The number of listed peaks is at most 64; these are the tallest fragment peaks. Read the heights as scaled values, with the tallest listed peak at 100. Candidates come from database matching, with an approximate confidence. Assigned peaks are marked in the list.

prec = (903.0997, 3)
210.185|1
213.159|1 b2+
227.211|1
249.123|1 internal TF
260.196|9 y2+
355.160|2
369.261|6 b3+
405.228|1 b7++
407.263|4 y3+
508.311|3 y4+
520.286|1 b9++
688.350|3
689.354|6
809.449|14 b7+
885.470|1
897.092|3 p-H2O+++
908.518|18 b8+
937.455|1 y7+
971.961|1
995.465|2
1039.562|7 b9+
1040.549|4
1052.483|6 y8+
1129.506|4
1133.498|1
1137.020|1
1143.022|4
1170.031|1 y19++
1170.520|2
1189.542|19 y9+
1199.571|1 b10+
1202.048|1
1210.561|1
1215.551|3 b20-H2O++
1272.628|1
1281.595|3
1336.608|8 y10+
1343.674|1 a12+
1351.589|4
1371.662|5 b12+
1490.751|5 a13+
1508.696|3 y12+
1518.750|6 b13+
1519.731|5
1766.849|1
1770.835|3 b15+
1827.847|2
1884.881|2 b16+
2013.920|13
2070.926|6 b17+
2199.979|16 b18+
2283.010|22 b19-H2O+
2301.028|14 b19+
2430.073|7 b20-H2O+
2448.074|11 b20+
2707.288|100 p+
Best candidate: LVRPEVDVMC[+57.0215]TAFHDNE[+57.0215]ETFLK - 40%; LVRPEVDVMC[+57.0215]TAFHDNEE[+57.0215]TFLK - 25%; LVRPEVDVMC[+57.0215]TAFH[+57.0215]DNEETFLK - 5%
These differ only in where the modification sits.

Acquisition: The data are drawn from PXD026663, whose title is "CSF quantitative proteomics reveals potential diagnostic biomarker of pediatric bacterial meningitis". Organism(s): Homo sapiens. CSF 50 ul, RapigestSF denaturation, DTT reduction, IAM alkylation, overnight trypsin digestion, desalting; nanoLC (EASY-nLC 1000) Q Exactive Plus, 120 min gradient, DDA HCD. Experimental condition: material: cerebrospinal fluid. The peptides come from proteins digested with trypsin. The software merged each recognised isotope cluster into one peak at charge 1.